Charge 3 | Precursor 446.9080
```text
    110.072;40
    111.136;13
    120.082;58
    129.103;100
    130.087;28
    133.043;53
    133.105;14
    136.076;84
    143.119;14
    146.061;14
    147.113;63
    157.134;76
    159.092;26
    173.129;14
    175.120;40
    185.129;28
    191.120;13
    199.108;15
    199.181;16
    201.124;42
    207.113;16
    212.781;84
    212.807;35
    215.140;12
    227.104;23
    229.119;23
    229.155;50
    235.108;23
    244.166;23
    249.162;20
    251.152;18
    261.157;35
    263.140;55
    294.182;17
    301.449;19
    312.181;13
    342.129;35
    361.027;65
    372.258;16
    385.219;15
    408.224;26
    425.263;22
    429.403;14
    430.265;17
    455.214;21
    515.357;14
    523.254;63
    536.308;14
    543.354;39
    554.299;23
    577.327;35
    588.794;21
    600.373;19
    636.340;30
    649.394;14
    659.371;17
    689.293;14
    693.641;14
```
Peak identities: imm. F 120.082, y1-H2O 129.103, y1-NH3 130.087, imm. C(cam) 133.043, y1 147.113, y2 261.157, y3 408.224, b4 430.265, a5 515.357, y4 523.254, b5 543.354, y5 636.340
Plausible peptides:
1. KLSTLC[Carbamidomethyl]IDFNK (99%)
Modifications: carbamidomethylation on C6
Elemental formula: C59H99N15O18S
Precursor error: +0.6 ppm
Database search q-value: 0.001

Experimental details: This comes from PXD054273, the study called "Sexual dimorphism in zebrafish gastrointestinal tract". Sample species: Danio rerio. GI tract homogenized in 1% SDS with sonication; proteins run ~2 cm into 12% SDS-PAGE, in-gel reduction, alkylation and trypsin digestion; peptides extracted with formic acid/acetonitrile; label-free LC-MS/MS on Q Exactive HF. Sample conditions: material: gastrointestinal tract. The proteins had been digested by trypsin. The instrument in this experiment was Q Exactive HF; ions were fragmented by HCD.